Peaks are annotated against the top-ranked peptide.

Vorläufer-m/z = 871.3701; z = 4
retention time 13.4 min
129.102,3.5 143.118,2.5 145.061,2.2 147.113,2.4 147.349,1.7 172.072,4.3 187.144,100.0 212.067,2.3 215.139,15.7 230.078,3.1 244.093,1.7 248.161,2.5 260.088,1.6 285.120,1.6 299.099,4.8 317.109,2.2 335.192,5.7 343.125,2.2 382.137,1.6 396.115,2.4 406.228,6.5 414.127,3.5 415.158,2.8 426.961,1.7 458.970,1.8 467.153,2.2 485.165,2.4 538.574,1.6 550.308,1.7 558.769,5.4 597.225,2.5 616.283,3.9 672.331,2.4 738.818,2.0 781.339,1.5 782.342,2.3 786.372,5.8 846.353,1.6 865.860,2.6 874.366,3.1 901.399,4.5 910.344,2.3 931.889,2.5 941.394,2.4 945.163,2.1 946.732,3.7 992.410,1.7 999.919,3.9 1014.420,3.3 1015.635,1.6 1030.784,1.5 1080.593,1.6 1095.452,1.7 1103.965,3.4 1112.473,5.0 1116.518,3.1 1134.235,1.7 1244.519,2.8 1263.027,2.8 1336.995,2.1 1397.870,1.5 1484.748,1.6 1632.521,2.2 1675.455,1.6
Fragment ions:
- 147.113: y_1 +K
- 248.161: y_2 +T
- 335.192: y_3 +S
- 406.228: y_4 +A
- 672.331: y_6 +HE
- 786.372: y_7 +N
- 901.399: y_8 +D
- 1116.518: y_10 +SK
- 558.769: y_10++
- 616.283: y_11++ +D
- 781.339: y_14++ +SNE
- 874.366: y_16++ +GE
- 999.919: y_18++ +HN
- 1112.473: y_20++ +PQ
- 215.139: b_2 +TL
- 129.102: y_1-H2O
- 865.860: y_16-NH3++
- 1103.965: y_20-NH3++
- 187.144: a_2
- 145.061: internal-GS
- 172.072: internal-GN
- 230.078: internal-DN
- 244.093: internal-QD
- 260.088: internal-GSD
- 317.109: internal-N[Deamidated]GGS
- 415.158: internal-QDGN
What it could be: {"TLN[Deamidated]GGSDAQDGNQPQHNGESNEDSKDNHEASTK": "unlikely", "TLNGGSDAQDGN[Deamidated]QPQHNGESNEDSKDNHEASTK": "unlikely", "TLNGGSDAQDGNQ[Deamidated]PQHNGESNEDSKDNHEASTK": "unlikely", "TLNGGSDAQDGNQPQHN[Deamidated]GESNEDSKDNHEASTK": "unlikely"}
Localization is not certain.

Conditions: This one is from Homo sapiens. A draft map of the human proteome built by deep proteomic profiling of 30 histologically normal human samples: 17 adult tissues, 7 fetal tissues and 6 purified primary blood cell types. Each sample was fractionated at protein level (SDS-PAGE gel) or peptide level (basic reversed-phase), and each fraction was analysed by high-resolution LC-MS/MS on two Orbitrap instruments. Conditions of this sample: clinical group: histologically normal; time: fetal; material: testis; extract: basic reversed-phase peptide fractionation; method: basic reversed-phase fractionation, LTQ Orbitrap Elite; fraction: 13. Proteins were cut into peptides with trypsin. Fragmentation was carried out by HCD.